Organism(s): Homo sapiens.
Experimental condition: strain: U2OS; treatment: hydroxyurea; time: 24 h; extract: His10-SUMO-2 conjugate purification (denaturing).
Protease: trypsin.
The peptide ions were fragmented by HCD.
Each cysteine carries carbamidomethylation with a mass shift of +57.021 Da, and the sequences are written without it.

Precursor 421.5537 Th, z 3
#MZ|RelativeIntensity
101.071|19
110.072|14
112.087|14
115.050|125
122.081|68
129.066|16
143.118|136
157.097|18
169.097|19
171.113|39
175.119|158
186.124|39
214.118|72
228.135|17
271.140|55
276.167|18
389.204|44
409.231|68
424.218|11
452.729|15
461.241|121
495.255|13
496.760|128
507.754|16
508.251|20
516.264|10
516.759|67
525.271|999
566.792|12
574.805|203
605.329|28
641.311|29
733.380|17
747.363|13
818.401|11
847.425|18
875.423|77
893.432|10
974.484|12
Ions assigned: 175.12: y1 +R, 409.23: y3 +PH, 461.24: y8^2, 496.76: y9^2 +A, 525.27: y10^2 +G, 574.81: y11^2 +V, 115.05: b1 +[Carbamyl]-A, 214.12: b2 +V, 271.14: b3 +G, 605.33: y5-NH3, 733.38: y6-NH3, 847.43: y7-NH3, 424.22: y7-NH3^2, 452.73: y8-NH3^2, 516.76: y10-NH3^2, 186.12: a2, 129.07: GA internal, 157.10: VG internal, 228.14: VGA internal, 101.07: Q immonium, 110.07: H immonium, 112.09: R-NH3 immonium
Assignment: [Carbamyl]-AVGAGNQGRPHR
Certainty: 0.99
Alternatives: none
Elemental formula: C50H83N23O16; Calculated monoisotopic mass: 1261.6388 Da; Precursor error: +0.4 ppm; Share of listed intensity explained: 80%; Source protein: Zinc finger and BTB domain-containing protein 38 (ZBTB38, Q8NAP3); Residues: 992-1003; Measured neutral mass: 1261.639 Da